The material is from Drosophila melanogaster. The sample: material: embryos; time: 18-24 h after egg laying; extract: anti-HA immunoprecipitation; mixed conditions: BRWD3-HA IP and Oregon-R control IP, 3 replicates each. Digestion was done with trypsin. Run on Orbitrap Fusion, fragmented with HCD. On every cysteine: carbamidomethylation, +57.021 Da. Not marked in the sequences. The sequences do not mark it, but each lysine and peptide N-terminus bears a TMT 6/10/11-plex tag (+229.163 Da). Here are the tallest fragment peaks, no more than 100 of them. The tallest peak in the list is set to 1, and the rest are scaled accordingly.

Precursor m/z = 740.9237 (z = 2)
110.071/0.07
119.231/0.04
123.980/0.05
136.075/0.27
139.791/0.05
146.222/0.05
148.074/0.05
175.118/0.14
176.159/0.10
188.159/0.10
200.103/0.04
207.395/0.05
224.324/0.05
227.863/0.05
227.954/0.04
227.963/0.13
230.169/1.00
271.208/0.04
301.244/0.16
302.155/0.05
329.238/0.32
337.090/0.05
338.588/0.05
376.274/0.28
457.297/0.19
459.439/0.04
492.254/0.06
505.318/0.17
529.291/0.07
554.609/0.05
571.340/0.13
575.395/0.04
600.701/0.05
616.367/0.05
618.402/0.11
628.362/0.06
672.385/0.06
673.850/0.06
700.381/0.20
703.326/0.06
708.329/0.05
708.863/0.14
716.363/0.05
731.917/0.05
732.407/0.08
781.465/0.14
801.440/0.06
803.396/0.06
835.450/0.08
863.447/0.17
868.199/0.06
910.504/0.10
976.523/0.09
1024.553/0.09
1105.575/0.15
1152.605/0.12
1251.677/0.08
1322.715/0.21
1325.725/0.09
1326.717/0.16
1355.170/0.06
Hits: {"VQNEYLEK": "confident"}
Modified residues: only the fixed ones
Error: -0.7 ppm
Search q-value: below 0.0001
From protein: 18S rRNA aminocarboxypropyltransferase (Dmel\CG4338, Q9VFA0)
Labelled peaks:
230.17  tag ion
329.24  b_1+
376.27  y_1+
136.08  imm Y
700.38  b_4+
457.30  b_2+
505.32  y_2+
863.45  b_5+
301.24  a_1+
1105.58  b_7+
781.47  y_4+
571.34  b_3+
1152.61  y_7+
618.40  y_3+
910.50  y_5+
1024.55  y_6+
976.52  b_6+
732.41  precursor-NH3++
835.45  a_5+
672.39  a_4+
731.92  precursor-H2O++